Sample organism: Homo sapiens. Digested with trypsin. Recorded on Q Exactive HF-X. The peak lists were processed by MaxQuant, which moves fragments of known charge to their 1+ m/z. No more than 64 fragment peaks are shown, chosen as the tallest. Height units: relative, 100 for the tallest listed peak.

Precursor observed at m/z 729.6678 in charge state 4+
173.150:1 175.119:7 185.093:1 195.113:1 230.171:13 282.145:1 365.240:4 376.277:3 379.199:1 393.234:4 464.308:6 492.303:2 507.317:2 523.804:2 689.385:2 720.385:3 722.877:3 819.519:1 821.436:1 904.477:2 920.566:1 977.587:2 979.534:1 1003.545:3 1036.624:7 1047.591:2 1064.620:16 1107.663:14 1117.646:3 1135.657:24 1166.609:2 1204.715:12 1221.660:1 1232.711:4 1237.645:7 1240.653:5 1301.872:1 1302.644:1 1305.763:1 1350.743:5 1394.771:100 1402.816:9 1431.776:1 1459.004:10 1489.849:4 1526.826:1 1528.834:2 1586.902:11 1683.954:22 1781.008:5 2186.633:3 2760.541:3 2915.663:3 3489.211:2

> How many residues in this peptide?
A total of 19 residues.

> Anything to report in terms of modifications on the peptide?
Yes. Reportable: a TMT 6/10/11-plex tag on the N-terminus, a TMT 6/10/11-plex tag on K2, a TMT 6/10/11-plex tag on K16 and a TMT 6/10/11-plex tag on K19.

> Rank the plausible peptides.
(+229.16)-TK(+229.16)MTGSAPPPSPTPNK(+229.16)EMK(+229.16) (99%)

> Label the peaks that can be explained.
1135.657  b7
1683.954  y11
1064.620  b6
1107.663  y5
230.171  intact tag
1204.715  y6
1586.902  y10
1402.816  y8
1036.624  a6
1781.008  y12
1489.849  y9
1232.711  b8
2915.663  prec
1117.646  b7-H2O
376.277  y1
977.587  b5
523.804  b6-H2O²⁺
1047.591  b6-NH3
507.317  y2
282.145  int PPS
920.566  b4
1305.763  y7
819.519  b3
379.199  int PPPS

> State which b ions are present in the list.
b3, b4, b5, b6, b7 and b8.